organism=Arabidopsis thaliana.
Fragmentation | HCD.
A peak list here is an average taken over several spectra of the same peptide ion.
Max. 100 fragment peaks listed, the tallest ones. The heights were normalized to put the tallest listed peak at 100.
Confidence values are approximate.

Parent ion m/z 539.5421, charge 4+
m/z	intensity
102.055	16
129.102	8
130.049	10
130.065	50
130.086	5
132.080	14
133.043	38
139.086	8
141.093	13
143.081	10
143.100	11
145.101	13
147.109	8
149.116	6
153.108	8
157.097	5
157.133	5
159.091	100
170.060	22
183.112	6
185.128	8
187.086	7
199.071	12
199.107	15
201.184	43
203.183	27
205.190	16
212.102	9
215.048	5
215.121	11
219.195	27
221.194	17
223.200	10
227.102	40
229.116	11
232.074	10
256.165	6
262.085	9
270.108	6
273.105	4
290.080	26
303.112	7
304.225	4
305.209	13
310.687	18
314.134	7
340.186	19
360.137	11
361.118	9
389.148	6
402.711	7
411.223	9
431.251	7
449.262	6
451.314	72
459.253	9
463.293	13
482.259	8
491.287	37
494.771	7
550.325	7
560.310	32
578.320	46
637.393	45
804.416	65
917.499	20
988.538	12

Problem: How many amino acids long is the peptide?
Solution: Residues: 13.

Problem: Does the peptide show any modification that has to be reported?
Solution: The answer is yes: an iTRAQ 8-plex tag on the N-terminus, carbamidomethylation on C9 and an iTRAQ 8-plex tag on K13.

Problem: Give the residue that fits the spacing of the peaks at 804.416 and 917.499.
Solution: The gap comes to 113.083. The residue that fits is leucine or isoleucine (L/I), residue mass 113.084.

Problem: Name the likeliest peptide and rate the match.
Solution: [iTRAQ8plex]-WSPELAAAC[Carbamidomethyl]EVWK[iTRAQ8plex] (confidence 99%)

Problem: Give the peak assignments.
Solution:
ion	m/z
E immonium	102.055
C(cam) immonium	133.043
W immonium	159.091
int. LAA	256.165
int. AAC[Carbamidomethyl]	303.112
tag ion	305.209
y2-NH3++	310.687
int. SPE	314.134
int. PEL	340.186
int. AC[Carbamidomethyl]E	361.118
int. C[Carbamidomethyl]EV	389.148
int. PELA	411.223
y1	451.314
a1	463.293
int. PELAA	482.259
b1	491.287
a2	550.325
b2-H2O	560.310
b2	578.320
y2	637.393
b4	804.416
b5	917.499
b6	988.538

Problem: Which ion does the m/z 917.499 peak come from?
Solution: m/z 917.499 corresponds to b5, i.e. the first 5 residues (WSPEL), charge 1+.

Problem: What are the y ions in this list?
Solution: y1 and y2.

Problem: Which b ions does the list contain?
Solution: b1, b2, b4, b5 and b6.

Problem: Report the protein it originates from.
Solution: Ribulose bisphosphate carboxylase large chain (rbcL, O03042), residues 451 to 463.